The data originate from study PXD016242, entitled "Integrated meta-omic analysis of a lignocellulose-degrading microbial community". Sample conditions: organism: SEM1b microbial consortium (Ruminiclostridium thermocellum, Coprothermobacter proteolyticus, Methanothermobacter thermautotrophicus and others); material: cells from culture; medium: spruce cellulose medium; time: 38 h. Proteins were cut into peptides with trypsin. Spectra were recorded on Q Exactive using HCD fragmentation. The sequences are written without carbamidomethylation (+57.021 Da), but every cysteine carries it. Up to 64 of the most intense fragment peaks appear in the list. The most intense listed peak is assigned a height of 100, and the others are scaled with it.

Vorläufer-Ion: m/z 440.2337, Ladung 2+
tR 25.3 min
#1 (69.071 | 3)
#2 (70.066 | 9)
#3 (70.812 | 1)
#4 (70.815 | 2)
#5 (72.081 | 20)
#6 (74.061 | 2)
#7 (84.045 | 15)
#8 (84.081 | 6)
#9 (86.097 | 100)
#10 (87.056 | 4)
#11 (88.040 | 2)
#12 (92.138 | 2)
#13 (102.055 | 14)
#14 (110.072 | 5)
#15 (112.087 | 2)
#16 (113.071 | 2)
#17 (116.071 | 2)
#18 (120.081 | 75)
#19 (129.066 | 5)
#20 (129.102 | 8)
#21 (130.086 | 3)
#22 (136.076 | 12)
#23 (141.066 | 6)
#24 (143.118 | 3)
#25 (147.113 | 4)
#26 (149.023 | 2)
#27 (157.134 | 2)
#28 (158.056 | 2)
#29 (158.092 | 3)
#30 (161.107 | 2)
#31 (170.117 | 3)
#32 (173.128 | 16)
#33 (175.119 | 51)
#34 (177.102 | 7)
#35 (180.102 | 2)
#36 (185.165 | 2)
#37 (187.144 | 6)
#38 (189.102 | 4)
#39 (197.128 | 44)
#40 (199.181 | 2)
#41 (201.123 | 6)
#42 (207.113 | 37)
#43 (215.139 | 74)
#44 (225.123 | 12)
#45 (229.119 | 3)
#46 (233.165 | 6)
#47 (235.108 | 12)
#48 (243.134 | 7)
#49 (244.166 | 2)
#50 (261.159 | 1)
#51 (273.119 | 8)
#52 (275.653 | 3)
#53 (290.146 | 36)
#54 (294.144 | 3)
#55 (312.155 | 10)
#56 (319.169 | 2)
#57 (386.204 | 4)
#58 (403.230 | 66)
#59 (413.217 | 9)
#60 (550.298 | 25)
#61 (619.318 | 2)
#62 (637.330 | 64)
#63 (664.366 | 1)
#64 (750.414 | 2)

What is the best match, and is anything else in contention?
#1 ELSFIDR, near certain

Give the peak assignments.
y1 (175.119), y2 (290.146), y3 (403.230), y4 (550.298), y4^2+ (275.653), y5 (637.330), y5^2+ (319.169), y6 (750.414), b2 (243.134), y1-NH3 (158.092), y2-NH3 (273.119), y3-NH3 (386.204), y5-H2O (619.318), b2-H2O (225.123), b3-H2O (312.155), a1 (102.055), a2 (215.139), int(LS-CO) (173.128), int(LS) (201.123), int(SF-CO) (207.113), int(ID) (229.119), int(FI-CO) (233.165), int(SF) (235.108), int(FI) (261.159), imm(E-H2O) (84.045), imm(L/I) (86.097), imm(D) (88.040), imm(R-NH3) (112.087), imm(F) (120.081)

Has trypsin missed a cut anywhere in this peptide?
None.